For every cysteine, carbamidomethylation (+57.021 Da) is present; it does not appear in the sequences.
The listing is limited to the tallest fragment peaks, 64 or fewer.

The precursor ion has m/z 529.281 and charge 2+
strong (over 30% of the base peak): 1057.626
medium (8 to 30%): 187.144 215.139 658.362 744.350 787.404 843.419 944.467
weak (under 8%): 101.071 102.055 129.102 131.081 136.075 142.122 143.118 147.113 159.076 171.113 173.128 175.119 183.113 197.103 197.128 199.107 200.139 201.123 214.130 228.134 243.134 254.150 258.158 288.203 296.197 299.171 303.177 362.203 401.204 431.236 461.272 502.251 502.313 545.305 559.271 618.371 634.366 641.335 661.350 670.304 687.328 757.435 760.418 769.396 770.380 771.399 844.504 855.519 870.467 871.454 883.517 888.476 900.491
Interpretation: ITVGQGPEEK
Confidence: near certain
Formula: C45H76N12O17 | Intensity explained: 29% | Bond coverage: 7 of 9 | Neutral mass: 1056.547 Da | Stretches of unproven order: P7-E9
Assignments:
- 843.419: y8
- 744.350: y7
- 944.467: y9
- 215.139: b2
- 187.144: a2
- 559.271: y5
- 129.102: y1-H2O
- 197.128: b2-H2O
- 101.071: imm. Q
- 147.113: y1
- 296.197: b3-H2O
- 502.251: y4
- 670.304: y6-NH3
- 687.328: y6
- 102.055: imm. E

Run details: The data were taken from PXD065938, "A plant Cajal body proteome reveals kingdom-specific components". Material from Nicotiana benthamiana was analysed. Experimental condition: material: leaf nuclear fractions and isolated Cajal bodies; extract: fluorescence-activated sorted nuclei and particles, crosslink reversed; method: label-free, Orbitrap Exploris 480, top20 HCD; pooled peak list. Peptides were generated by digestion with trypsin. Multiply charged fragments may be listed at their singly charged m/z, since the data were charge-deconvoluted.